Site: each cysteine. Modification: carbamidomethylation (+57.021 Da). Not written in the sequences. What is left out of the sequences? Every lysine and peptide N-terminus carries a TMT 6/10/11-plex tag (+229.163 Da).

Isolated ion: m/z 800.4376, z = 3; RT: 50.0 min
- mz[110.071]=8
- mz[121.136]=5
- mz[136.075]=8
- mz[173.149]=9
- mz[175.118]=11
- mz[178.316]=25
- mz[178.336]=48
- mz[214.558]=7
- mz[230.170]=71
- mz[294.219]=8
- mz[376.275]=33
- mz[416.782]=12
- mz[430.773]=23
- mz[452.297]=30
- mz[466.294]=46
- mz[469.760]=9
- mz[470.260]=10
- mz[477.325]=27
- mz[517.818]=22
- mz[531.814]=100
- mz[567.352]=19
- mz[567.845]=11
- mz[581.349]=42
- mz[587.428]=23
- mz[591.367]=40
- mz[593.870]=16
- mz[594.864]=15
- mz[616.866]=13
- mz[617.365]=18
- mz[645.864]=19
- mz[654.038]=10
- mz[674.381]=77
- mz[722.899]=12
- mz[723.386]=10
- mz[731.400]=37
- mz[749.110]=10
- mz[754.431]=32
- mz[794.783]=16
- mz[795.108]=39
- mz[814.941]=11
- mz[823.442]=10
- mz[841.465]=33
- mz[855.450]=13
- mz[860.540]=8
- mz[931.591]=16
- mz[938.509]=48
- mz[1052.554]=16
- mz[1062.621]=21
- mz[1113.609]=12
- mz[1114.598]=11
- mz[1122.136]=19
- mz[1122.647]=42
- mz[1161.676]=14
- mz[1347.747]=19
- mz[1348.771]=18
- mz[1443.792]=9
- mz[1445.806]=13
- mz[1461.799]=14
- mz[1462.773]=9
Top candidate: KLCAMVADNPSYNTK
Assignment confidence: 99%
Other possibilities: none in contention
Modified residues: only the fixed ones; Elemental formula: C96[13C]12H178N23[15N]3O30S2; Calculated monoisotopic mass: 2398.2957 Da; Matched intensity: 63%; Cleavages seen: 13 of 14; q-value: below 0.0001; Source protein: DNA ligase 3 (LIG3, P49916); Protein positions: 268-282; Protein's organism: Homo sapiens; Precursor neutral mass: 2398.291 Da; Residues the ladder does not order: L2-C3
Fragment annotation: 136.075 (Y immonium) | 230.170 (intact tag) | 294.219 (b1²⁺) | 376.275 (y1) | 430.773 (b3²⁺) | 466.294 (b4²⁺) | 469.760 (y6²⁺) | 470.260 (y6²⁺ M+1) | 477.325 (y2) | 531.814 (b5²⁺) | 581.349 (b6²⁺) | 587.428 (b1) | 591.367 (y3) | 616.866 (b7²⁺) | 617.365 (b7²⁺ M+1) | 674.381 (b8²⁺) | 731.400 (b9²⁺) | 754.431 (y4) | 814.941 (b11-NH3²⁺) | 823.442 (b11²⁺) | 841.465 (y5) | 860.540 (b3) | 931.591 (b4) | 938.509 (y6) | 1052.554 (y7) | 1062.621 (b5) | 1161.676 (b6) | 1347.747 (b8) | 1443.792 (b9-H2O) | 1461.799 (b9)

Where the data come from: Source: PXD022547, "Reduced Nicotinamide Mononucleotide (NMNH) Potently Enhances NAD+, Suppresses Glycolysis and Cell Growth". Organism of origin: Homo sapiens. Experimental condition: material: cultured cells. Enzyme used for proteolysis: trypsin. Tandem mass spectra were obtained on Orbitrap Fusion Lumos by means of HCD fragmentation.